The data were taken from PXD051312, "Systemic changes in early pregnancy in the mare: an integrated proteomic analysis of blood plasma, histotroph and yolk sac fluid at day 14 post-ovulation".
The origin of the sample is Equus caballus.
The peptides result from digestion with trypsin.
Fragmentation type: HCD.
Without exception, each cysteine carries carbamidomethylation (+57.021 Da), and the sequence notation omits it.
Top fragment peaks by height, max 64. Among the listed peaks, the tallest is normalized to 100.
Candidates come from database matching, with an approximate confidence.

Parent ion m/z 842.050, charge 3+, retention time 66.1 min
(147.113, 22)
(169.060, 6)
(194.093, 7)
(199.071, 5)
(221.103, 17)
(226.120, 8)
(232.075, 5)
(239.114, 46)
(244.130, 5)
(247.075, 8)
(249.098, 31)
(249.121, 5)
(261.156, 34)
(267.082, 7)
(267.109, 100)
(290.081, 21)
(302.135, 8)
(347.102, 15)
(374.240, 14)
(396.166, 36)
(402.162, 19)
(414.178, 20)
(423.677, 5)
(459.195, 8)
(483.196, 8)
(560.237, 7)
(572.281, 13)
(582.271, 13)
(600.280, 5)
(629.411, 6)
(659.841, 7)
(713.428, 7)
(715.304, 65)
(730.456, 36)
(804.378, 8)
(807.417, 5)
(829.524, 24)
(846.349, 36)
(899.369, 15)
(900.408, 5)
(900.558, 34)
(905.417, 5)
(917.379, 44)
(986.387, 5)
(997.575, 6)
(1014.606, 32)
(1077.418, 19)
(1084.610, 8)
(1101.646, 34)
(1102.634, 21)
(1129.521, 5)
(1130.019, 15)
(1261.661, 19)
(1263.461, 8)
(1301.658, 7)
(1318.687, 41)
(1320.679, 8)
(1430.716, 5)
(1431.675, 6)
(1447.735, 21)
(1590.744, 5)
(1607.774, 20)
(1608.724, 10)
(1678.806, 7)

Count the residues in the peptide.
Its length is 22 residues.

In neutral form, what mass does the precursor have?
By the relation M = (m/z − 1.00728) × 3, M is 2523.128 Da.

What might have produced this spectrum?
HEFSVDMACEGCSNAVTRVLNK
Confidence: secure, 99%

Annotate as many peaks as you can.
{"y1 +K": 147.11, "y2 +N": 261.16, "y3 +L": 374.24, "y5 +RV": 629.41, "y6 +T": 730.46, "y7 +V": 829.52, "y8 +A": 900.56, "y9 +N": 1014.61, "y10 +S": 1101.65, "y11 +C": 1261.66, "y12 +G": 1318.69, "y12(2+)": 659.84, "y13 +E": 1447.74, "y14 +C": 1607.77, "y14(2+)": 804.38, "y15 +A": 1678.81, "y16(2+) +M": 905.42, "y20(2+)": 1129.52, "b2 +HE": 267.11, "b3 +F": 414.18, "b5 +SV": 600.28, "b6 +D": 715.30, "b7 +M": 846.35, "b7(2+)": 423.68, "b8 +A": 917.38, "b8(2+)": 459.20, "b9 +C": 1077.42, "b11 +EG": 1263.46, "y2-NH3": 244.13, "y6-NH3": 713.43, "y9-NH3": 997.58, "y10-NH3": 1084.61, "y12-NH3": 1301.66, "y13-NH3": 1430.72, "y14-NH3": 1590.74, "b2-H2O": 249.10, "b3-H2O": 396.17, "b4-H2O": 483.20, "b5-H2O": 582.27, "b8-H2O": 899.37, "a2": 239.11, "a5": 572.28, "internal-AC": 232.08, "internal-DM": 247.08, "internal-CE": 290.08, "internal-SVD": 302.14, "internal-CEG": 347.10}

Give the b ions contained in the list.
b2, b3, b5, b6, b7, b8, b9 and b11.

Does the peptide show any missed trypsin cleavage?
The number of missed sites is 1: after R18.

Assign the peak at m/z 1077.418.
That's b9 at m/z 1077.418, in other words the first 9 residues (HEFSVDMAC), charge 1+.

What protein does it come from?
Copper transport protein ATOX1 (A0A9L0RWE3), residues 44 to 65.